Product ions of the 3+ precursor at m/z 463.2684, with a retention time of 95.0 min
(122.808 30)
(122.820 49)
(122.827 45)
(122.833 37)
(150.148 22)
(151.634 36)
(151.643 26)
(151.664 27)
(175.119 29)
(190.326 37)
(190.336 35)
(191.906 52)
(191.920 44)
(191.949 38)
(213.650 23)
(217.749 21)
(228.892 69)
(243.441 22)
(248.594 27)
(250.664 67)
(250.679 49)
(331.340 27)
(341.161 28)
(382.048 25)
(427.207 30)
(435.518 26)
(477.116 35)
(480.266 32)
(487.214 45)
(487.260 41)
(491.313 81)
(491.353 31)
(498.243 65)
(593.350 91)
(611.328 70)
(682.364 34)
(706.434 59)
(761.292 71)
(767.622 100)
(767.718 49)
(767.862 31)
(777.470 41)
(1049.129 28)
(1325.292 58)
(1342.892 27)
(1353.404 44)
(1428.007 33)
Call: [TMT6plex]-YSILALAHDR
Probability correct: 99%
Molecular formula: C60[13C]4H103N16[15N]O17 | Calculated monoisotopic mass: 1386.7822 Da | Mass error: +0.8 ppm | Explained intensity: 23% | Cleavages seen: 7 of 9 | Precursor neutral mass: 1386.783 Da | Order not shown by the fragments: Y1-S2, H8-D9
Peak identities:
y1: 175.119
y3: 427.207
y4: 498.243
y5: 611.328
y6: 682.364
b2: 480.266
b3: 593.350
b4: 706.434
b5: 777.470

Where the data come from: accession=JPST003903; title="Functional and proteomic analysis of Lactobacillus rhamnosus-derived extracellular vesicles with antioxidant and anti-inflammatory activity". Origin (species): Lacticaseibacillus rhamnosus. The sample: strain: BS-Pro-8 (KCTC 15876BP); material: bacterial vesicles (extracellular vesicles and cell-derived vesicles, pooled); method: TMT 6-plex, nano-LC C18, Orbitrap Exploris 480; tmt channels: extracellular vesicles and cell-derived vesicles. Digestion protease: trypsin. Peptides were fragmented with HCD.